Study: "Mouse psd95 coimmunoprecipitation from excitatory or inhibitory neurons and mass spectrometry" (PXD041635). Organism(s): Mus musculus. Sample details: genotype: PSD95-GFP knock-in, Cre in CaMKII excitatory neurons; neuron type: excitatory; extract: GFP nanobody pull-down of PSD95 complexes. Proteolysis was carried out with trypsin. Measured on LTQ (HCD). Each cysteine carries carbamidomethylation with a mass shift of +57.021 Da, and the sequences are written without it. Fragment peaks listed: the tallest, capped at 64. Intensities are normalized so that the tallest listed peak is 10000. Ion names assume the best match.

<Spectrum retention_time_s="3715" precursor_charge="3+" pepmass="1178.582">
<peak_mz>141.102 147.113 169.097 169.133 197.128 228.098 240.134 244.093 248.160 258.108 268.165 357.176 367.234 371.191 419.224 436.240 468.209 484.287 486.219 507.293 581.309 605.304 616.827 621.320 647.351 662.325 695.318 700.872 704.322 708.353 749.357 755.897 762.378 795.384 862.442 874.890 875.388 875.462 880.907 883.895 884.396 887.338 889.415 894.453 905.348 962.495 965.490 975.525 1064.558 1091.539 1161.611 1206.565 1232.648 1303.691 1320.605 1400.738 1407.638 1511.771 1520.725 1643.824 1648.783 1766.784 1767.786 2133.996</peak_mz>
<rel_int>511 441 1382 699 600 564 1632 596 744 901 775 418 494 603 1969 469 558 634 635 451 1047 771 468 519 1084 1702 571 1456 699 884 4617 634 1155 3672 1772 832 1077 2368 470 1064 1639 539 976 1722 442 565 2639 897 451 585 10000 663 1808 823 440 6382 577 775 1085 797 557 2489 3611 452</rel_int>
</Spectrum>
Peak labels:
141.102 → int PA-CO
147.113 → y1
169.097 → int PA
169.133 → int PV-CO
197.128 → int PV
240.134 → b3-NH3
244.093 → int DQ
248.160 → y2
258.108 → int QE
268.165 → int APV
357.176 → int LDQ
367.234 → int PVAV
371.191 → int LQE
436.240 → y4
484.287 → b5
486.219 → int QELD
507.293 → int PAAPVA
581.309 → y12++
616.827 → y13++
621.320 → y6
647.351 → b6
695.318 → b13-H2O++
700.872 → y15++
704.322 → b13++
708.353 → y7
755.897 → y16-H2O++
762.378 → b7
795.384 → y8
875.462 → b8
880.907 → b16-NH3++
889.415 → b16++
894.453 → y9
962.495 → b9
965.490 → y10
1064.558 → y11
1091.539 → b10
1161.611 → y12
1206.565 → b11
1232.648 → y13
1303.691 → y14
1320.605 → b12
1400.738 → y15
1407.638 → b13
1511.771 → y16-NH3
1520.725 → b14
1643.824 → y17
1648.783 → b15
2133.996 → b19
Hits: {"KAGNLYDISEDNSLQELDQPAAPVAVSSNASTTK": "99%"}
Modified residues: none; Monoisotopic mass: 3532.7169 Da; Backbone bonds with an ion: 26 of 33; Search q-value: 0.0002; From protein: Glutamate receptor ionotropic, NMDA 2B (Grin2b, Q01097); Residues: 1247-1280; Taxon: Mus musculus; Order not fixed by the main ion series: K1-L5, D18-Q19, N29-A30, S31-T32